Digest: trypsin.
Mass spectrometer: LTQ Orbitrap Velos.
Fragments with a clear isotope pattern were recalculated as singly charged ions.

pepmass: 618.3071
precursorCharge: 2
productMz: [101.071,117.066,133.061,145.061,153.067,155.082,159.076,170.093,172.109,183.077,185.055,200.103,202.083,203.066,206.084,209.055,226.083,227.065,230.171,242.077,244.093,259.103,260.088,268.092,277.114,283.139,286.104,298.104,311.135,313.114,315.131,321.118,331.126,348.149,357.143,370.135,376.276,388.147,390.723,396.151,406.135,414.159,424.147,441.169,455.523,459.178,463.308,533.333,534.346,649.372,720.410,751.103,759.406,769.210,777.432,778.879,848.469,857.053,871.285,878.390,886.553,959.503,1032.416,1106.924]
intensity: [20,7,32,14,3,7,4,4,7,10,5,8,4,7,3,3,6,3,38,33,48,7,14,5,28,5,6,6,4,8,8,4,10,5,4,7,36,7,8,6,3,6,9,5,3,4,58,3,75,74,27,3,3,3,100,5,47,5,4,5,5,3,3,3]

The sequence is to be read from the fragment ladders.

Precursor neutral mass is 1234.600 Da (m/z 618.3071, charge state 2+).

Stepping through the y ions from the C-terminus, beginning from water plus a proton (19.018):
y1 376.276: +357.258 = K(+229.16)
y2 463.308: +87.032 = S
y3 534.346: +71.038 = A
y4 649.372: +115.026 = D
y5 720.410: +71.038 = A
y6 777.432: +57.022 = G
y7 848.469: +71.037 = A
Beyond the last y ion, up to the whole peptide (MH+): 387.14 = a gap, not read here

Here is the b series, read from the N-terminus and starting from a proton (1.007):
b2 145.061: +144.054 = possibly G + S (order not shown)
b3 260.088: +115.027 = D
b4 388.147: +128.059 = Q

Partial sequence: [gap 144.054]DQAGADASK[TMT6plex].

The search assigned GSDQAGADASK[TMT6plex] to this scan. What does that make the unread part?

Gap 144.054 -> GS (144.053)
Total: 1234.599 Da calculated, 1234.600 Da from the precursor.

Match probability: 99%
Annotated peaks: Imm-Q 101.071, a2 117.066, b2 145.061, int(AS) 159.076, int(QA-CO) 172.109, int(SD-H2O) 185.055, int(QA) 200.103, int(SD) 203.066, whole tag 230.171, b3-H2O 242.077, int(DQ) 244.093, b3 260.088, int(SDQ-H2O) 313.114, int(DQA) 315.131, int(SDQ) 331.126, b4-H2O 370.135, y1 376.276, b4 388.147, b5-H2O 441.169, y2 463.308, y3 534.346, y4 649.372, y5 720.410, y6 777.432, y7 848.469, y8-NH3 959.503